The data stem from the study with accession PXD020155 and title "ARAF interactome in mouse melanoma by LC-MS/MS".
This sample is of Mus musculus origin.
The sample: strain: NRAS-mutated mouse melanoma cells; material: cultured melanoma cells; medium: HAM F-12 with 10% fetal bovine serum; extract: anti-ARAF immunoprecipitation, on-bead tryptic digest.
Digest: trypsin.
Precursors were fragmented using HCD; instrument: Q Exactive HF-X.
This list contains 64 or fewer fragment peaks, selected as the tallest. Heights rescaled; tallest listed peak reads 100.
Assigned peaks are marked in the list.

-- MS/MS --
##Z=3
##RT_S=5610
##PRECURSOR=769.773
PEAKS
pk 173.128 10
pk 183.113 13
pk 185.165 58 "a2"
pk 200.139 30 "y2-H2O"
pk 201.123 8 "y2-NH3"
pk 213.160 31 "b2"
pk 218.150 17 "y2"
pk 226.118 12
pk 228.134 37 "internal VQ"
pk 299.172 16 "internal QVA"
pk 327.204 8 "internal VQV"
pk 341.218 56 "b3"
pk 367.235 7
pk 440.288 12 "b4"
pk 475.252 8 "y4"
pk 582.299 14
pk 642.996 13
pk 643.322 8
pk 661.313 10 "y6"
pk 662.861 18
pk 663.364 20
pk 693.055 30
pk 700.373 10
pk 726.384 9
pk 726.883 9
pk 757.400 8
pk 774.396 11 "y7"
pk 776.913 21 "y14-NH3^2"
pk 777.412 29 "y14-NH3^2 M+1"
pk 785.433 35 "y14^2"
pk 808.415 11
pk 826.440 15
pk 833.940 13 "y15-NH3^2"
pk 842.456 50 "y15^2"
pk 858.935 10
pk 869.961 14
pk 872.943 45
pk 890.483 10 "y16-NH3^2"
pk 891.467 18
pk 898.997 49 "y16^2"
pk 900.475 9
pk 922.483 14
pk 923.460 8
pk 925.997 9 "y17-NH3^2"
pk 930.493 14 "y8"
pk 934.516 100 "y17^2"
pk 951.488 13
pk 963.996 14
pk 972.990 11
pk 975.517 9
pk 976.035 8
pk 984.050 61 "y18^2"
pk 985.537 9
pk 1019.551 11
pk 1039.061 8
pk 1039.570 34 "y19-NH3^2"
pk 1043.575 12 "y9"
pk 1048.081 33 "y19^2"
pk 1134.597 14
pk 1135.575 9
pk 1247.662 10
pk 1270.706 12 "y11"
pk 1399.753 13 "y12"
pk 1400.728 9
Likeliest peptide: IVQVALNGLENILRLGEQEAK
Reliability: high, 99%
Molecular formula: C101H175N29O32
Monoisotopic mass: 2306.2958 Da
Bonds covered: 14 of 20
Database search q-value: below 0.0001
From protein: Importin subunit alpha-5 (Kpna1, Q60960)
Taxon: Mus musculus
Precursor neutral mass: 2306.297 Da
Stretches of unproven order: I1-V2, G8-L9, N11-I12, G16-E17, Q18-E19, A20-K21